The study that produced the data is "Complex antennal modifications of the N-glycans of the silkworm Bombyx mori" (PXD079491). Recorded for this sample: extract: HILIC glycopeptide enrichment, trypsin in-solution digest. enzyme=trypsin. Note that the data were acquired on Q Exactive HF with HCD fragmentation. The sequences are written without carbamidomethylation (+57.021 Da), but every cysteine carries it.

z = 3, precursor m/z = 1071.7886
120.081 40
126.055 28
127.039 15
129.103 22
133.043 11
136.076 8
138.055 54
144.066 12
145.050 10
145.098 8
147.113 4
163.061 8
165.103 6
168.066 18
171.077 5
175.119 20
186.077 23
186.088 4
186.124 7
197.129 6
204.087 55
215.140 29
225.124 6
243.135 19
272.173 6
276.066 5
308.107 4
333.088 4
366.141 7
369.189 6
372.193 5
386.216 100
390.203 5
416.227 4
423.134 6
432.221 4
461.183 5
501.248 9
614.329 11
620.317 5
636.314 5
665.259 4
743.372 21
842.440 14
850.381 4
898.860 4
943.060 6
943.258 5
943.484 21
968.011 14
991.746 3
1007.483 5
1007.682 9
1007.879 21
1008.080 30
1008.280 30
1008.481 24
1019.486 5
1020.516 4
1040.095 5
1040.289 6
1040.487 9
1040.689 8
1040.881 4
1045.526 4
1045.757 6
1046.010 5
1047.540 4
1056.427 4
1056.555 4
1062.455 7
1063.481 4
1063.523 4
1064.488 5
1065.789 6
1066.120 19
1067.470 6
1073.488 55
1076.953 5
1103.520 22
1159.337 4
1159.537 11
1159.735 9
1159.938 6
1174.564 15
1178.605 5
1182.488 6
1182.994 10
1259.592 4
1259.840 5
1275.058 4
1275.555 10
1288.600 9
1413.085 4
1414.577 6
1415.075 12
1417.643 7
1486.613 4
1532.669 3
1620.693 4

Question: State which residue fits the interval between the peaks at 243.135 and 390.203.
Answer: That is a gap of 147.068, so it matches phenylalanine (F) (residue mass 147.068).

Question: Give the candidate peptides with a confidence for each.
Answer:
1) ELFCN(+0.98)GKPDCKDESDENACTVELDPNR: near certain

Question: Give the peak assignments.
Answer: 386.216 -> y3; 120.081 -> immonium F; 215.140 -> a2; 1103.520 -> y9; 943.484 -> y8; 743.372 -> y6; 175.119 -> y1; 243.135 -> b2; 1066.120 -> precursor-NH3^3; 1174.564 -> y10; 842.440 -> y7; 1415.075 -> b24^2 iso1; 614.329 -> y5; 133.043 -> immonium C(cam); 1182.994 -> y20^2 iso1; 1275.555 -> y22^2 iso1; 501.248 -> y4; 1288.600 -> y11; 1417.643 -> y12; 1062.455 -> b9; 1182.488 -> y20^2; 1414.577 -> b24^2; 225.124 -> b2-H2O; 369.189 -> y3-NH3; 423.134 -> FCN(+0.98) internal; 1065.789 -> precursor-H2O^3; 461.183 -> CN(+0.98)GK internal; 372.193 -> y6^2; 390.203 -> b3; 1275.058 -> y22^2; 665.259 -> b5; 333.088 -> CN(+0.98)G internal; 850.381 -> b7; 898.860 -> b15^2; 1532.669 -> y13

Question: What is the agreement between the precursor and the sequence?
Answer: The m/z calculates to 1071.7850, so the error is +3.3 ppm.

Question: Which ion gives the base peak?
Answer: The annotation at m/z 386.216 is y3, which stands for the last 3 residues (PNR), charge 1+.

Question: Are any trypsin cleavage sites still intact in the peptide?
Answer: The sequence shows 1: after K11.

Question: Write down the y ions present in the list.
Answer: y1, y3, y4, y5, y6, y7, y8, y9, y10, y11, y12, y13, y20 and y22.